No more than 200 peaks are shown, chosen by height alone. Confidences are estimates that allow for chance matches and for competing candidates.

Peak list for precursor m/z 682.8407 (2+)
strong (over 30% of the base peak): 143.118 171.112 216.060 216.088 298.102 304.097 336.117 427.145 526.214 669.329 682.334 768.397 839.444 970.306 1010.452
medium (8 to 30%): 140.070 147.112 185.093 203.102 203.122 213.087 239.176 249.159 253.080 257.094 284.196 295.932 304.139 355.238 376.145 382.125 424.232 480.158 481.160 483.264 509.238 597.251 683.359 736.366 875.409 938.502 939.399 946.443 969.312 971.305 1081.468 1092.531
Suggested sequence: GILAADESVGSM(ox)AK
Conf.: 90%
PTMs: oxidation on M12
Calculated mass: 1363.6653 Da
Cleavages seen: 6 of 13
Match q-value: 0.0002
Protein: Fructose-bisphosphate aldolase (ALDOC, A0A3S5ZPB0)
Location: 175-188
Observed mass: 1363.667 Da
Order not shown by the fragments: G1-I2, D6-V9, G10-A13
Annotation:
- a2, 143.118
- y1, 147.112
- b2, 171.112
- b3, 284.196
- b4, 355.238
- y5, 509.238
- y9-CH4SO, 875.409
- y9, 939.399
- y10-CH4SO, 946.443
- y10, 1010.452
- y11, 1081.468

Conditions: Sample organism: Bos taurus. Sample conditions: material: anterior pituitary; time: 21 weeks of age. Cleavage enzyme: trypsin. Acquisition details: instrument Q Exactive HF, fragmentation HCD.